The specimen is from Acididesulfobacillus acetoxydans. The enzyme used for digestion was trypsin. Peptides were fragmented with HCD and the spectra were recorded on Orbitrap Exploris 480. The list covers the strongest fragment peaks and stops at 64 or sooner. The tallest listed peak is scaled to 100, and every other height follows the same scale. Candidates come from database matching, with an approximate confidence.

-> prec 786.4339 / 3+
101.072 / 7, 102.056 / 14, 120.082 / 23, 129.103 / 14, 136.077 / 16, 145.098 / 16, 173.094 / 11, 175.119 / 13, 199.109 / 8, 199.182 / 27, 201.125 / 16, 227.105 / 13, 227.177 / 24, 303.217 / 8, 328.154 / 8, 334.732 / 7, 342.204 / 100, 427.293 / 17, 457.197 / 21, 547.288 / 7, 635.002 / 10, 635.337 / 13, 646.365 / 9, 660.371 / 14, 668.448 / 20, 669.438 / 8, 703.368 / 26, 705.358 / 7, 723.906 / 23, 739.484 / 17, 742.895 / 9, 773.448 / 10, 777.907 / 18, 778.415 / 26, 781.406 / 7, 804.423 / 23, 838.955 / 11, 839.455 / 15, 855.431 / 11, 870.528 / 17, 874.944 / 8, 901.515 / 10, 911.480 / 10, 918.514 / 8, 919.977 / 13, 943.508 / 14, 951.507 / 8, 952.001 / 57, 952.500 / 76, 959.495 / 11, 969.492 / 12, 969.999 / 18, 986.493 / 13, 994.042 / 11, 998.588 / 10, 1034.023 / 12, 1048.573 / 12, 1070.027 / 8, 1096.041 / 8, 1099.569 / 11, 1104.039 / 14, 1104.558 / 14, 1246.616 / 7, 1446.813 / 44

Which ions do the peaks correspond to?
* 101.072 = immonium Q
* 102.056 = immonium E
* 120.082 = immonium F
* 175.119 = y1
* 199.182 = a2
* 227.177 = b2
* 303.217 = y2
* 328.154 = internal PET
* 342.204 = b3
* 457.197 = internal PETE
* 547.288 = y4
* 660.371 = y5
* 723.906 = y12^2
* 773.448 = y6
* 838.955 = y14^2
* 839.455 = y14^2 iso1
* 901.515 = y7
* 911.480 = b8
* 952.001 = y16^2
* 952.500 = y16^2 iso1
* 1048.573 = y8
* 1446.813 = y12

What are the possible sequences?
1. LLDIPETEPSTLFQLLDEKR, confident

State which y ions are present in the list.
y1, y2, y4, y5, y6, y7, y8, y12, y14 and y16.

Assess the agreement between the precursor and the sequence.
theoretical_mz=786.4248; error=+11.6 ppm.

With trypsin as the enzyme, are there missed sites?
The missed-cleavage count is 1, with no cut after K19.